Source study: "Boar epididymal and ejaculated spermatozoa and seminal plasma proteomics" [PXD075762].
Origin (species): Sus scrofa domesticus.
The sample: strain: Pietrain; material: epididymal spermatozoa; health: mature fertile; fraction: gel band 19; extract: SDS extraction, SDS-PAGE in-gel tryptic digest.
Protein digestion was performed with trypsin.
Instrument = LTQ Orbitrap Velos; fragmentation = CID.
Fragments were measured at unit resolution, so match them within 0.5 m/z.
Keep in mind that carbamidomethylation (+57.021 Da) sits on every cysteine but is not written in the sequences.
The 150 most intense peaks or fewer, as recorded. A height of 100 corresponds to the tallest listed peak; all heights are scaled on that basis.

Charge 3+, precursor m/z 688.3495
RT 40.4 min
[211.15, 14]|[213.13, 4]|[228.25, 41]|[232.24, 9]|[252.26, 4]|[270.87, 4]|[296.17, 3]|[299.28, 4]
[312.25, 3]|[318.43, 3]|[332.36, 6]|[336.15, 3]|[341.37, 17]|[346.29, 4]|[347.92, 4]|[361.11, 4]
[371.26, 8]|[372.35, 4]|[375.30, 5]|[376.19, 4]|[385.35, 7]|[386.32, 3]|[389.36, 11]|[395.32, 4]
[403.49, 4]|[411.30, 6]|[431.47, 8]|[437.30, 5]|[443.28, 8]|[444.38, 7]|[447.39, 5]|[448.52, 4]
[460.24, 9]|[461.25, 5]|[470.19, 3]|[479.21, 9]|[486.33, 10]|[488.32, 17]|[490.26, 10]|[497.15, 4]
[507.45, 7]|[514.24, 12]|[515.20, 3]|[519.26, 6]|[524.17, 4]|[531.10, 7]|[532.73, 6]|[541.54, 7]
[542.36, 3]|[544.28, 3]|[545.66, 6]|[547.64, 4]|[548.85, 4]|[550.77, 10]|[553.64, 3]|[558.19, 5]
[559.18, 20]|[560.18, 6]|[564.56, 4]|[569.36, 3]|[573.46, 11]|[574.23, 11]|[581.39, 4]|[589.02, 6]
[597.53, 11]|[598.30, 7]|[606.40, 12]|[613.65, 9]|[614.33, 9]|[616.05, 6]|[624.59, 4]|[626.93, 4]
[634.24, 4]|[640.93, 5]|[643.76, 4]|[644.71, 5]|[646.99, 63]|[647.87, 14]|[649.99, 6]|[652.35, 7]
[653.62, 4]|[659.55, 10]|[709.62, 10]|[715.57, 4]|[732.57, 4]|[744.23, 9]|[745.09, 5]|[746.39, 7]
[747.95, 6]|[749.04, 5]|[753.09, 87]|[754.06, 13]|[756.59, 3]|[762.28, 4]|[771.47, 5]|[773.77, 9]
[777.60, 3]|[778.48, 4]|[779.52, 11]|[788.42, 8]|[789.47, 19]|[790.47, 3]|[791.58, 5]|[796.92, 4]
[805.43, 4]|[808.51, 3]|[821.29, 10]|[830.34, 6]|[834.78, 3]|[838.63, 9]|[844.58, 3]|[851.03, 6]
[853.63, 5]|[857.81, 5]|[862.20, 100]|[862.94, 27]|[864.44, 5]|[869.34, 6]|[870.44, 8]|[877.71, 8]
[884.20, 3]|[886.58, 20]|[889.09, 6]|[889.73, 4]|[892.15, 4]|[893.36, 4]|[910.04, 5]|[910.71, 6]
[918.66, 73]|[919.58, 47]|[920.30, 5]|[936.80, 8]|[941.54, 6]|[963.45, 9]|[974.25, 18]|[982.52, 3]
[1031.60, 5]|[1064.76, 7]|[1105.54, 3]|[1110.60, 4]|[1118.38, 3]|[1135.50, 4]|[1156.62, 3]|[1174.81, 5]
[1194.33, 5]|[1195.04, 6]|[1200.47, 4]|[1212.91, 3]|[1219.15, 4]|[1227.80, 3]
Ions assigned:
* 371.26 = y(3)
* 486.33 = y(4)
* 821.29 = y(7)
* 597.53 = y(10)++
* 646.99 = y(11)++
* 753.09 = y(13)++
* 862.20 = y(15)++
* 918.66 = y(16)++
* 228.25 = b(2)
* 341.37 = b(3)
* 488.32 = b(4)
* 771.47 = b(7)
* 870.44 = b(8)
* 789.47 = b(14)++
* 779.52 = y(14)-H2O++
* 211.15 = b(2)-NH3
Match: VQIFAPDVPQM[Oxidation]HVVDHSK
How sure: very high, 99%
Chemical formula: C92H143N25O27S | Calculated mass: 2062.0306 Da | Mass error: -1.9 ppm | Explained intensity: 37% | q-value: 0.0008 | Stretches of unproven order: V1-Q2, P6-D7, P9-M11, H12-V14, H16-K18